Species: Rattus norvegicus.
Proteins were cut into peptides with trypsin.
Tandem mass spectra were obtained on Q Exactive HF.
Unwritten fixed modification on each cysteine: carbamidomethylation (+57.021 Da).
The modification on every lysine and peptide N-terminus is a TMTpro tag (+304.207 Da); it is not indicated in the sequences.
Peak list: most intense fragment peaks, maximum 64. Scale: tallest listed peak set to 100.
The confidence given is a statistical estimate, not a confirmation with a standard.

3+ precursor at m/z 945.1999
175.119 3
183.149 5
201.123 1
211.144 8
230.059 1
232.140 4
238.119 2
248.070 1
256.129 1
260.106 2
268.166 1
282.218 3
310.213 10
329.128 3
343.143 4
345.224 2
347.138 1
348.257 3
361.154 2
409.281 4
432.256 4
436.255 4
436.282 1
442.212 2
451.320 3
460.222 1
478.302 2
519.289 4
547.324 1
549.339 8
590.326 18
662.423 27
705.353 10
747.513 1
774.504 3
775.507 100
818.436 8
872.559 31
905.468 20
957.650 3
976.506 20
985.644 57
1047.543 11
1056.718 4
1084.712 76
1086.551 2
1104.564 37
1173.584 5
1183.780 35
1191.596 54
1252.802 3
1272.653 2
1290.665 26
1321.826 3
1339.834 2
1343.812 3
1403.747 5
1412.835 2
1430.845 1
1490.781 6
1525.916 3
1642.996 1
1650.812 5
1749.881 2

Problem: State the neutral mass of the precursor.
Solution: The calculation (m/z − 1.00728) × 3 returns 2832.578 Da.

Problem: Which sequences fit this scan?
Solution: MIILPLVVCSLVSGAASLDASSLGR
Confidence in the match: 0.99
Other candidates: none close

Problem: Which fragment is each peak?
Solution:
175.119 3 y1+
183.149 5 int LP-CO
201.123 1 int SL
211.144 8 int LP
230.059 1 int CS-H2O
232.140 4 y2+
238.119 2 unknown
248.070 1 int CS
256.129 1 unknown
260.106 2 int VC
268.166 1 unknown
282.218 3 unknown
310.213 10 int PLV
329.128 3 int VCS-H2O
343.143 4 int CSL-H2O
345.224 2 y3+
347.138 1 int VCS
348.257 3 unknown
361.154 2 int CSL
409.281 4 int PLVV
432.256 4 y4+
436.255 4 b1+
436.282 1 unknown
442.212 2 unknown
451.320 3 unknown
460.222 1 int VCSL
478.302 2 unknown
519.289 4 y5+
547.324 1 unknown
549.339 8 b2+
590.326 18 y6+
662.423 27 b3+
705.353 10 y7+
747.513 1 a4+
774.504 3 unknown
775.507 100 b4+
818.436 8 y8+
872.559 31 b5+
905.468 20 y9+
957.650 3 a6+
976.506 20 y10+
985.644 57 b6+
1047.543 11 y11+
1056.718 4 a7+
1084.712 76 b7+
1086.551 2 y12-H2O+
1104.564 37 y12+
1173.584 5 y13-H2O+
1183.780 35 b8+
1191.596 54 y13+
1252.802 3 unknown
1272.653 2 y14-H2O+
1290.665 26 y14+
1321.826 3 unknown
1339.834 2 unknown
1343.812 3 b9+
1403.747 5 y15+
1412.835 2 b10-H2O+
1430.845 1 b10+
1490.781 6 y16+
1525.916 3 b11-H2O+
1642.996 1 b12+
1650.812 5 y17+
1749.881 2 y18+